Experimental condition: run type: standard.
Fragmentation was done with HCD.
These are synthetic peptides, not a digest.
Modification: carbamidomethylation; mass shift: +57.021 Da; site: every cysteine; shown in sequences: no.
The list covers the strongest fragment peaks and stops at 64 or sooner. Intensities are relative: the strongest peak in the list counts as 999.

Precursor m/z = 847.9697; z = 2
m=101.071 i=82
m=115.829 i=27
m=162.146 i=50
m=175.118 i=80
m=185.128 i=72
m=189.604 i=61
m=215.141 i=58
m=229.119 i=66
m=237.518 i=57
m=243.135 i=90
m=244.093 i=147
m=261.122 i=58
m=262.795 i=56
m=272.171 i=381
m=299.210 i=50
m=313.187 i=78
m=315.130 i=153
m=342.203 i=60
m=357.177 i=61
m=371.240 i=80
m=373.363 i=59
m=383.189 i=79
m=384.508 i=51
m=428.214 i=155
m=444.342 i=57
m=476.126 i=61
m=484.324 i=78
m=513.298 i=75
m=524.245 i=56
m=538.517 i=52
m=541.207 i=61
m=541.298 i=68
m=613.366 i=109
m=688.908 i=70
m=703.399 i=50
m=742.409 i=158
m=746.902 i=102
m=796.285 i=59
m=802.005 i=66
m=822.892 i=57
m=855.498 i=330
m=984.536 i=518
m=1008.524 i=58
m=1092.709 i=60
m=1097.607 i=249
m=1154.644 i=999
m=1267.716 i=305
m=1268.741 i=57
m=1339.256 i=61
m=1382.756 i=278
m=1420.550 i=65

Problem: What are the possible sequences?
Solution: IAQDLGLELEELVPR
Probability correct: 99%

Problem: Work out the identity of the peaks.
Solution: imm(Q) at 101.071, y1 at 175.118, b2 at 185.128, internal LE-CO at 215.141, internal DL at 229.119, internal LE at 243.135, internal QD at 244.093, y2 at 272.171, b3 at 313.187, internal AQD at 315.130, internal ELV at 342.203, internal QDL at 357.177, y3 at 371.240, b4 at 428.214, y4 at 484.324, b5 at 541.298, y5 at 613.366, y6 at 742.409, y13-H2O 2+ at 746.902, y7 at 855.498, y8 at 984.536, y10 at 1154.644, y11 at 1267.716, y12 at 1382.756

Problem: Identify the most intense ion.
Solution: The ion observed at m/z 1154.644 is y10. It represents the last 10 residues (GLELEELVPR), charge 1+.

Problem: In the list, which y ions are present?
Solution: y1, y2, y3, y4, y5, y6, y7, y8, y10, y11 and y12.

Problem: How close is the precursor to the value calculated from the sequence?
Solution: That is an error of -0.1 ppm, since the calculated m/z is 847.9698.

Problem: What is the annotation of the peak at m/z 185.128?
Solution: m/z 185.128 = b2; the first 2 residues (IA), charge 1+.